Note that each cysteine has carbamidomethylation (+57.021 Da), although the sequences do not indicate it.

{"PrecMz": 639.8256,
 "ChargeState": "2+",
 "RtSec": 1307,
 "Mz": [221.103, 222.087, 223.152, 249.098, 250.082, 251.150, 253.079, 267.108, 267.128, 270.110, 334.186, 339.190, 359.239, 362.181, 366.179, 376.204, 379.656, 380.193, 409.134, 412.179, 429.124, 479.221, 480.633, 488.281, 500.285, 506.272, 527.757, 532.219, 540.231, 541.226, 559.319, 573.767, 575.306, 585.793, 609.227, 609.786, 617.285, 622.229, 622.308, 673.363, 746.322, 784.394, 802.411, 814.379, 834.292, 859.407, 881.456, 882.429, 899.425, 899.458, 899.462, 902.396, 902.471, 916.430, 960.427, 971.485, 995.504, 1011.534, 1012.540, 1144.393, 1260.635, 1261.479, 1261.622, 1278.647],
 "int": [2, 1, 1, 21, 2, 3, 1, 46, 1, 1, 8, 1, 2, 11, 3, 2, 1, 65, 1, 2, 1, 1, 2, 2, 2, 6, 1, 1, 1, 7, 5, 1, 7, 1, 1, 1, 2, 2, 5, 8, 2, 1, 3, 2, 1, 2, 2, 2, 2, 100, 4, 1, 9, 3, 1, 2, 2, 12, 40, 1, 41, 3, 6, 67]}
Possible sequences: {"EHLPENAEIAR": "99%"}
Molecular formula: C54H87N17O19 | Precursor mass error: +0.2 ppm | Intensity explained: 72% | Cleavages seen: 8 of 10 | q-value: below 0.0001 | Species: Caulobacter vibrioides | Residues whose order the peaks leave open: I9-R11
Explained peaks: y3 359.239, y4 488.281, y5 559.319, y6 673.363, y7 802.411, y8 899.458, y9 1012.540, y10(2+) 575.306, b2 267.108, b3 380.193, y7-H2O 784.394, y8-H2O 881.456, y8-NH3 882.429, y9-NH3 995.504, b2-H2O 249.098, b3-H2O 362.181, b8-H2O 902.396, p 1278.647, HL internal 251.150, PENAE internal 541.226

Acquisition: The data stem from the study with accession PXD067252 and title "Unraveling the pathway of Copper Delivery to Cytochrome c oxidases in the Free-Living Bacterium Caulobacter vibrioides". The sample analysed here came from Caulobacter vibrioides NA1000. Sample details: strain: NA1000; material: whole cells. The proteins were cleaved with trypsin. These spectra were measured on timsTOF Pro.